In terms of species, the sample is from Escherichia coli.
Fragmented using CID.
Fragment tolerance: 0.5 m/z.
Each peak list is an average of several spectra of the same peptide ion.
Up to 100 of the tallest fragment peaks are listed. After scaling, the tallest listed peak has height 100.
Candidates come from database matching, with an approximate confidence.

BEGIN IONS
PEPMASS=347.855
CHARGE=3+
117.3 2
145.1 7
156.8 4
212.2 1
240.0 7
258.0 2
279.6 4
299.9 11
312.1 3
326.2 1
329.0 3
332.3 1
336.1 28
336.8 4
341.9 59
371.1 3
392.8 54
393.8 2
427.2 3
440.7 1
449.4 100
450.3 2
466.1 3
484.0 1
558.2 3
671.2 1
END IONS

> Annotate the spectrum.
312.1 (y2 +HR) | 427.2 (y3 +D) | 558.2 (y4 +M) | 279.6 (y4 2+) | 336.1 (y5 2+ +I) | 392.8 (y6 2+ +L) | 449.4 (y7 2+ +L) | 329.0 (y8 3+ +S) | 145.1 (b2 +GS) | 371.1 (b4 +LL) | 240.0 (b3-H2O) | 341.9 (precursor-H2O 3+)

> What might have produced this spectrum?
GSLLIMDHR
P(correct): 0.99